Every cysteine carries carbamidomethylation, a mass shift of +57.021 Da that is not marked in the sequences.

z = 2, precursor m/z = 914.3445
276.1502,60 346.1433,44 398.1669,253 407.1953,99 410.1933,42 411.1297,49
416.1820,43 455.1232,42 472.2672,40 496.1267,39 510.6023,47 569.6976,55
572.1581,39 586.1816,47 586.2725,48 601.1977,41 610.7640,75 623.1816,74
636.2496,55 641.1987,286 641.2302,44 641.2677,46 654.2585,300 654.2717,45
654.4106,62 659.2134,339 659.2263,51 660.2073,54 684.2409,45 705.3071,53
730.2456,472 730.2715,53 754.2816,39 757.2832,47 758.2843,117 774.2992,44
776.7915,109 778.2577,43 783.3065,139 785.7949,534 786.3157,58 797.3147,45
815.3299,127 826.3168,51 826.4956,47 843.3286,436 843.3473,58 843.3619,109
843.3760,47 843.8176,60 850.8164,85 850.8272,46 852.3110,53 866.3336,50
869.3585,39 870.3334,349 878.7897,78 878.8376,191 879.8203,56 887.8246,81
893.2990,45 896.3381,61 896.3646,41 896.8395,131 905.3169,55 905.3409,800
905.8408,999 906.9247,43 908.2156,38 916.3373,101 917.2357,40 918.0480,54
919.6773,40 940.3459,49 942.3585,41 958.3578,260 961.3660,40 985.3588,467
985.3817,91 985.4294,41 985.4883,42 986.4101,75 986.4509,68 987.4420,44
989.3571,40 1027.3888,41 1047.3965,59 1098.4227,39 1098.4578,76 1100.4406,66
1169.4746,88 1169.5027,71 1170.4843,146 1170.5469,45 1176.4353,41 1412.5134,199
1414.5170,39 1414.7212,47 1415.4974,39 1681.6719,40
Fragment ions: y2 +EK (276.1502) | y3 +M (407.1953) | y5 +SC (654.2585) | y6 +E (783.3065) | y7 +S (870.3334) | y8 +D (985.3588) | y9 +L (1098.4578) | y10 +A (1169.4746) | y11 +Y[Phospho] (1412.5134) | y12^2 +T (757.2832) | y13^2 +G (785.7949) | y15^2 +GE (878.8376) | b5 (416.1820) | b6 +Y[Phospho] (659.2134) | b7 +A (730.2456) | b8 +L (843.3286) | b9 +D (958.3578) | y5-18 (636.2496) | y7-18 (852.3110) | y13-18^2 (776.7915) | b5-18 (398.1669) | b6-18 (641.1987) | b9-18 (940.3459) | b10-18 (1027.3888) | a8 (815.3299) | p-18^2 (905.3409) | p-17^2 (905.8408)
Hits:
* AGEGTY[Phospho]ALDSESCMEK (99%)
Molecular formula: C70H111N18O33PS2; Calculated monoisotopic mass: 1826.6740 Da; Mass error: +0.2 ppm; Intensity explained: 63%; Backbone bonds with an ion: 12 of 15; Protein: Pescadillo homolog (PES1, O00541); Organism: Homo sapiens; Neutral mass: 1826.674 Da; Residues the ladder does not order: G2-E3, S12-C13, E15-K16

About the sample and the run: Sample species: Homo sapiens. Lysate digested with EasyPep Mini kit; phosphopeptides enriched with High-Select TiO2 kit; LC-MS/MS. Digestion enzyme: trypsin.